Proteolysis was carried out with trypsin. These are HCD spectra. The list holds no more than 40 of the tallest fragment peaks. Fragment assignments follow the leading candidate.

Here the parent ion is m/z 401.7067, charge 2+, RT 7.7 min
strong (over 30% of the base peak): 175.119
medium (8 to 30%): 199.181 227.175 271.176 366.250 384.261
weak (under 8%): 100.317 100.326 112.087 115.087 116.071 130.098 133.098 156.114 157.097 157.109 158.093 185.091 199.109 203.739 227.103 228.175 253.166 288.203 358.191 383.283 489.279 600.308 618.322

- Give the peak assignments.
  y1 +R at 175.119 | y4 +TVN at 489.279 | y5 +E at 618.322 | y6++ +P at 358.191 | b2 +SP at 185.091 | y1-H2O at 157.109 | y1-NH3 at 158.093 | y5-H2O at 600.308 | a2 at 157.097 | int. PE-CO at 199.109 | int. PE at 227.103 | immonium R-NH3 at 112.087

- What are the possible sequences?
  SPETVNR, 95%

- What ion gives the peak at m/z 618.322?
  That peak, m/z 618.322, is y5: the last 5 residues (ETVNR), charge 1+.